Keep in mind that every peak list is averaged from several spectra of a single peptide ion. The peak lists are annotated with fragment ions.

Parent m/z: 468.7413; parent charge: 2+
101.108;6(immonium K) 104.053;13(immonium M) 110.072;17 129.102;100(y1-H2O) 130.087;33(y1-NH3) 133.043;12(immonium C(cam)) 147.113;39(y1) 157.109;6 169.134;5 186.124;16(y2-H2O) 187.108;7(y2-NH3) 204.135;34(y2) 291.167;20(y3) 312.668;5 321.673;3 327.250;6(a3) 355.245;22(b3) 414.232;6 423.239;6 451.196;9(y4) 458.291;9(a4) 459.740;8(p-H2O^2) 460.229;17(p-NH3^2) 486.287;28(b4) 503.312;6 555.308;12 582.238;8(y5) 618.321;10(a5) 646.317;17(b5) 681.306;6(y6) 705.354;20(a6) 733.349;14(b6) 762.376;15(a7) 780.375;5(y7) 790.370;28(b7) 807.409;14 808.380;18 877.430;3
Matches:
#1 RVVMC(cam)SGK | almost certain, 99%
Calculated mass: 935.4681 Da; Bond coverage: 7 of 7; Species: Escherichia coli; Stretches of unproven order: none

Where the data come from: The biological material was derived from Escherichia coli. Peptide fragmentation: HCD.